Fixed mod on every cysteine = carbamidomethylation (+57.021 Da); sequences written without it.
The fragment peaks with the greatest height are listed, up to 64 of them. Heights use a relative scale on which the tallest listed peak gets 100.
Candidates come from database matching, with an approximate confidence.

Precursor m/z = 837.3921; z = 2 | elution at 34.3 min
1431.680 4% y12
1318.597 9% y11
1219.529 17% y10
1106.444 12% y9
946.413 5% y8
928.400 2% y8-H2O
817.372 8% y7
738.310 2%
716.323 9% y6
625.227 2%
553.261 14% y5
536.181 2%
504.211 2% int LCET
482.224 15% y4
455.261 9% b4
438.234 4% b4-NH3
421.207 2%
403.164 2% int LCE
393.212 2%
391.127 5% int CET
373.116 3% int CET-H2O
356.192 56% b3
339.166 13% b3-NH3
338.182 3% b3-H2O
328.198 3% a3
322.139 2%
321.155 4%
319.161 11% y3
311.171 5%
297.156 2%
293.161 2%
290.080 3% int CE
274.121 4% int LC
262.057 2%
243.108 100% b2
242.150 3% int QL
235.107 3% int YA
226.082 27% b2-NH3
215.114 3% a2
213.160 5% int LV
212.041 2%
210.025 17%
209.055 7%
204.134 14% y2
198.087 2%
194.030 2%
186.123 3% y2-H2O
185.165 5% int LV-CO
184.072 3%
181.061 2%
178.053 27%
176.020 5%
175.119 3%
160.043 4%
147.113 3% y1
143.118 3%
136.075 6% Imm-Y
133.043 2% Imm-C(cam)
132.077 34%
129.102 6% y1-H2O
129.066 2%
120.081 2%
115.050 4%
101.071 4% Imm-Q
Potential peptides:
* NQLVLCETYAYDGK, 99%
Modified residues: only the fixed ones; Elemental formula: C73H112N18O25S; Precursor mass error: -4.2 ppm; Intensity explained: 73%; Backbone bonds with an ion: 12 of 13; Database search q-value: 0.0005

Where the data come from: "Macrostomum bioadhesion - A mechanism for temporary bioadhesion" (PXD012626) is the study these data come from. The sample was prepared from Macrostomum lignano. The sample: strain: DV1; material: adhesive footprints. Protein cleavage by trypsin. The mass spectrometer used was Q Exactive, with HCD as the fragmentation method.